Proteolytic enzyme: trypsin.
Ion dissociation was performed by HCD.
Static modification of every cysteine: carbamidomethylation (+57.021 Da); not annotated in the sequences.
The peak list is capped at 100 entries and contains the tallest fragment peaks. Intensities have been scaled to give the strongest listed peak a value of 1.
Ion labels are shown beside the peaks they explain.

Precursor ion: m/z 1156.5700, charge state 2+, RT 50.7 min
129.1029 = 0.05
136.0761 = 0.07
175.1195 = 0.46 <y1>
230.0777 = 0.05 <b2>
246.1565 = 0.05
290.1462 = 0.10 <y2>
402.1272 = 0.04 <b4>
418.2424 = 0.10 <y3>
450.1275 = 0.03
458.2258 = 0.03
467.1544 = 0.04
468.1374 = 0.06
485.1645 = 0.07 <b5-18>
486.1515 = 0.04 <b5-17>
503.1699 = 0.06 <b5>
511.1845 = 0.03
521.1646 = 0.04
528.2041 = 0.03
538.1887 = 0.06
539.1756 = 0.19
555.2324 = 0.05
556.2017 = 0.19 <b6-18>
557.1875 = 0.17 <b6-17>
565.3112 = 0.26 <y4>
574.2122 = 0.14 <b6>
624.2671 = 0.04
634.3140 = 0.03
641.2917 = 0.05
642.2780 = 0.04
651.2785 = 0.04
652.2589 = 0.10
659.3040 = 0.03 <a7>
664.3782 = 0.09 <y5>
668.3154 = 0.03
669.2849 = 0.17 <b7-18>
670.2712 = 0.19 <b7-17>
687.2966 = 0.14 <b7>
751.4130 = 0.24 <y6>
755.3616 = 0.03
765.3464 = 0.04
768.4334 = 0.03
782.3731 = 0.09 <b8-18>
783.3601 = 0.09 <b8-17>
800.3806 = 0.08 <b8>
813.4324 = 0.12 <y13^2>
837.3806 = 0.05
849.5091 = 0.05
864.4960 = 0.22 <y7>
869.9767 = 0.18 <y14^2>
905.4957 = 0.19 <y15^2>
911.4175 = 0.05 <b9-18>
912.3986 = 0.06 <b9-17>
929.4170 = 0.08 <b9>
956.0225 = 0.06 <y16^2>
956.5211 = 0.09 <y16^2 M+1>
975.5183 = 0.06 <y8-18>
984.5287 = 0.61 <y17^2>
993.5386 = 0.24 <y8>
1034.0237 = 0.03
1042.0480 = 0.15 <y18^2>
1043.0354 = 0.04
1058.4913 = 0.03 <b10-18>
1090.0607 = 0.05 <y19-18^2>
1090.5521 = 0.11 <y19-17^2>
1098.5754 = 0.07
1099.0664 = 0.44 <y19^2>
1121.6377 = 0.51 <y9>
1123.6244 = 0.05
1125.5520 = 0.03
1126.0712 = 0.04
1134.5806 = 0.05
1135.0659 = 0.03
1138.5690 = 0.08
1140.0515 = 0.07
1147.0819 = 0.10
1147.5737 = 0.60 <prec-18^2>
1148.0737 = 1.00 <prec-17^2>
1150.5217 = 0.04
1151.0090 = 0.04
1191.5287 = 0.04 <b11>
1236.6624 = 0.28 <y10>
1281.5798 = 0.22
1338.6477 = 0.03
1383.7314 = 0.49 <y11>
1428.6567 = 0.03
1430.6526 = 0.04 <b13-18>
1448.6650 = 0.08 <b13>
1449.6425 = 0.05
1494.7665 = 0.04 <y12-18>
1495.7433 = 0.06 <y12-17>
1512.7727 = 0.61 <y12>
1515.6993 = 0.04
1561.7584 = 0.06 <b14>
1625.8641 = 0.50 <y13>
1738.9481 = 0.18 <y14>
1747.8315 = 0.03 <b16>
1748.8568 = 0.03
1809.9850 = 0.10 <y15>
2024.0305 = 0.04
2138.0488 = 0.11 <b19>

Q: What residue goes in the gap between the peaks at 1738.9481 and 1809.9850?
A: The spacing of 71.0369 matches alanine (A), whose residue mass is 71.0371.

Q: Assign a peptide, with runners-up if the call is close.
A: {"DNN[+0.9840]GTALLEFDKELSVFKDR": 0.99}